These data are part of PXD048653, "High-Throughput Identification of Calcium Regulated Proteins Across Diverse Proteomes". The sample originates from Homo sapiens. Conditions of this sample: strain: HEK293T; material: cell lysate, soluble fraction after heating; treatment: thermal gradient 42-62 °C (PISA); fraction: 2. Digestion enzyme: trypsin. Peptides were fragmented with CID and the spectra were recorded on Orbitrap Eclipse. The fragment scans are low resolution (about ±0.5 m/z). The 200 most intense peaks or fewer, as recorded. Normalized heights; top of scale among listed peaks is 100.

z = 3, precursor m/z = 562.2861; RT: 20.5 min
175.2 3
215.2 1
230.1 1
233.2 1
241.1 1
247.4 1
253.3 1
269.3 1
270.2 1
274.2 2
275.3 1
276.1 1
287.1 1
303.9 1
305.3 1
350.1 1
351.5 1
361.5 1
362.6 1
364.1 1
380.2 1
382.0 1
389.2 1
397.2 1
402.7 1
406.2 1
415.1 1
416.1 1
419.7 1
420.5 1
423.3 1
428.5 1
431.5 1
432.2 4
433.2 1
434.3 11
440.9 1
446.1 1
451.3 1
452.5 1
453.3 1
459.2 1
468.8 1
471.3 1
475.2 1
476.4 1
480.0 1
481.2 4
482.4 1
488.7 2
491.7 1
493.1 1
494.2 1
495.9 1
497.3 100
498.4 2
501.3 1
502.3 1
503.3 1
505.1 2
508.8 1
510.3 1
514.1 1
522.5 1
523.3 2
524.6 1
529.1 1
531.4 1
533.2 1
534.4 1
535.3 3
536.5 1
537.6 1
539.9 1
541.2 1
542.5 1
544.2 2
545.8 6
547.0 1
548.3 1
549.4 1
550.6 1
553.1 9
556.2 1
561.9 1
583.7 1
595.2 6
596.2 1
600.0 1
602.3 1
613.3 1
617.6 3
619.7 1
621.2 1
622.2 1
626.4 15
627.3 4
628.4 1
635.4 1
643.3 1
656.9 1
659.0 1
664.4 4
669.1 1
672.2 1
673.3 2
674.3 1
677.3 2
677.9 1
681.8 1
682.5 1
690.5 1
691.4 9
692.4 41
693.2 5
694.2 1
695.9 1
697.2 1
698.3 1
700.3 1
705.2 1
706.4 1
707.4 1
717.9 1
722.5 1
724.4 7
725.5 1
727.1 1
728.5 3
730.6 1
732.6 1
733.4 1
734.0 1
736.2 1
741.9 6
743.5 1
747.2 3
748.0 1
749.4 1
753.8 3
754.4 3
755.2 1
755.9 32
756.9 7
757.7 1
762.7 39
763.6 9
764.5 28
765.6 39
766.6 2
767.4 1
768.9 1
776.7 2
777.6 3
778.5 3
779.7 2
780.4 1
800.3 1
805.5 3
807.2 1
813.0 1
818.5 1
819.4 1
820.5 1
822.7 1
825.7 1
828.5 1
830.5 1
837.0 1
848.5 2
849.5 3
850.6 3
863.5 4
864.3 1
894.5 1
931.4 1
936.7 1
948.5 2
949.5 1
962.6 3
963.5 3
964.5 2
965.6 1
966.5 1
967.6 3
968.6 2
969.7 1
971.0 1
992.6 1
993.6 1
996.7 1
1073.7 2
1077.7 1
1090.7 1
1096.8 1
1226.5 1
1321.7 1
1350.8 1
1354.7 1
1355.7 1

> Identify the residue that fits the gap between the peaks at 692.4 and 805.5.
They sit 113.1 apart, and that matches leucine or isoleucine (L/I) (residue mass 113.1).

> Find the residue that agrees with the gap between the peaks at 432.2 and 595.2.
Subtraction gives 163.0, which matches the residue mass of tyrosine (Y) (163.1).

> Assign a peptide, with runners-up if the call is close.
[+304.2071]-EEELREYQER
Posterior probability: 99%
Other contenders: none found

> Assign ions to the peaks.
175.2 (y1), 432.2 (y3), 433.2 (y3 isotope), 434.3 (b1), 481.2 (b5++), 497.3 (y7++), 535.3 (a2), 545.8 (b6++), 553.1 (y8-H2O++ or y8-NH3++), 595.2 (y4), 596.2 (y4 isotope), 626.4 (y9++), 664.4 (a3), 691.4 (b8++), 692.4 (b3), 693.2 (b3 isotope), 724.4 (y5), 725.5 (y5 isotope), 755.9 (b9++), 805.5 (b4), 863.5 (y6-NH3), 864.3 (y6-NH3 isotope)

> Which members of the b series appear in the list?
b1, b3, b4, b5, b6, b8 and b9.

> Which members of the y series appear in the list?
y1, y3, y4, y5, y7 and y9.